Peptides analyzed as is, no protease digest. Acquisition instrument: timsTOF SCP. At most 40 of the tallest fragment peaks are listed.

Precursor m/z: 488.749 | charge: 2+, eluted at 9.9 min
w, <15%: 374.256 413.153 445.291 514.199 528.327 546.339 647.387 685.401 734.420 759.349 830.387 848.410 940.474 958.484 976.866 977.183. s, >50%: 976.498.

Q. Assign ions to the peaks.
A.
* 976.50 = p
* 546.34 = y5
* 734.42 = y7
* 647.39 = y6
* 445.29 = y4
* 830.39 = b8
* 759.35 = b7
* 514.20 = b5-H2O
* 413.15 = b4-H2O
* 528.33 = y5-H2O
* 374.26 = y3

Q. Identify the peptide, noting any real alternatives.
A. (-17.03)-QMSTTARAK (very high)

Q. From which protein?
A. Junction plakoglobin (JUP, P14923), residues 75 to 83.

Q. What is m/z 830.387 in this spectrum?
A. The ion at m/z 830.387 is b8, corresponding to the first 8 residues (QMSTTARA), charge 1+.

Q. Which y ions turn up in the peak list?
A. y3, y4, y5, y6 and y7.

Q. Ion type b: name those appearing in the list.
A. b7 and b8.